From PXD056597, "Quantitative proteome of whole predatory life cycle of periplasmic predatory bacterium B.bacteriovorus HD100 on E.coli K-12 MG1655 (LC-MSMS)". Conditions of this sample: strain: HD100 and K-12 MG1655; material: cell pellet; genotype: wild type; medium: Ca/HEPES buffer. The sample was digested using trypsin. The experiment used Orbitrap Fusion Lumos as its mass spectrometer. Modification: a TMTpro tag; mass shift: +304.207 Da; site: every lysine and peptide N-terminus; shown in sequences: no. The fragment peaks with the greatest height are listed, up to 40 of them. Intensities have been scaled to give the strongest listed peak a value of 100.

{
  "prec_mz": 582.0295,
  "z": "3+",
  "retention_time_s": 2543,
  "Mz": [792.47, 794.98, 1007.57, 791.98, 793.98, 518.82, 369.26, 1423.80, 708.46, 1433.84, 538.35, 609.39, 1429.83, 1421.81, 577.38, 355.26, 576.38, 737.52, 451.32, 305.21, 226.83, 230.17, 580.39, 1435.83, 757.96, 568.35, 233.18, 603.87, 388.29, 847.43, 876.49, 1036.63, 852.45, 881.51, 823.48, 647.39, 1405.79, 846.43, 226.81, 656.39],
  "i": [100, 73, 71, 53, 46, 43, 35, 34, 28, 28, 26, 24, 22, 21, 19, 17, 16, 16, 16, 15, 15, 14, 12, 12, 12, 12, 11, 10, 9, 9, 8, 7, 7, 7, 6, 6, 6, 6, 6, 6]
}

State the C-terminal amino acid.
It is lysine (K).

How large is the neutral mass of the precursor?
Multiplying (m/z − 1.00728) by 3 gives a neutral mass of 1743.067 Da.

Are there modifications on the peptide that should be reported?
None.

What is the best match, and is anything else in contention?
KPSDVASK
Conf.: 0.99

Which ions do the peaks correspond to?
451.32	y1
538.35	y2
609.39	y3
708.46	y4
823.48	y5
1007.57	y7
737.52	b1
369.26	b1++
1036.63	b4
518.82	b4++
568.35	b5++
603.87	b6++
647.39	b7++
305.21	tag ion

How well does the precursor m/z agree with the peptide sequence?
Computed m/z 582.0310, giving -2.6 ppm error.

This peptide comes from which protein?
Uncharacterized protein (Bd2680, Q6MJT8), residues 1194 to 1201.